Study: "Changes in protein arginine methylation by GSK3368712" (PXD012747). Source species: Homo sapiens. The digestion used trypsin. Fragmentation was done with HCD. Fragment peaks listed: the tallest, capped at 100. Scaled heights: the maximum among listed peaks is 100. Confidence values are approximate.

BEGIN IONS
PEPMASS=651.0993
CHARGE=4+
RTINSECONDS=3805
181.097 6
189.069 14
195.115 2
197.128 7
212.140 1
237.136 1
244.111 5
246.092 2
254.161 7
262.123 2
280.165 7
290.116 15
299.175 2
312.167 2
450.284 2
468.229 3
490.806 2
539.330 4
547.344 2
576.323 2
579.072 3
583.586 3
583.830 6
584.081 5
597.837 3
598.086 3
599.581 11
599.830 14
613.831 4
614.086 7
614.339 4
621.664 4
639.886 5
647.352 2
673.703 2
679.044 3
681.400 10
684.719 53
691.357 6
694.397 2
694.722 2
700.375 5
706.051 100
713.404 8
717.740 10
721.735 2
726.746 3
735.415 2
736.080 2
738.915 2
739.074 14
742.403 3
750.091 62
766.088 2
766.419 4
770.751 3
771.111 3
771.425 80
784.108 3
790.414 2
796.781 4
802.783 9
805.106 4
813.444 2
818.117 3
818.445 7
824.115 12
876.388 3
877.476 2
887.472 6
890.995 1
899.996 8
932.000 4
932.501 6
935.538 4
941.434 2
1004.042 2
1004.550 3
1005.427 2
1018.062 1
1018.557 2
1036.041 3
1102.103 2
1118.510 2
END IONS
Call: MGTPVPRPPQDM(+15.99)GQIGVR(+28.03)TPLGPR [80%] or another sequence or form [20%]
Precursor neutral mass: 2600.368 Da
Explained peaks:
- 189.069: b2
- 197.128: int(PV)
- 254.161: y2-H2O
- 262.123: a3
- 290.116: b3
- 312.167: y3-NH3
- 450.284: int(PVPR)
- 468.229: b5-H2O
- 490.806: y9++
- 539.330: y5
- 547.344: y10++
- 576.323: int(PRPPQ)
- 621.664: y17+++
- 639.886: y12++
- 673.703: y18+++
- 681.400: y13-CH4SO++
- 706.051: y19+++
- 713.404: y13++
- 739.074: y20+++
- 771.425: y21+++
- 805.106: y22+++
- 824.115: y23+++
- 899.996: y17-CH4SO++
- 932.000: y17++
- 932.501: y17++ isotope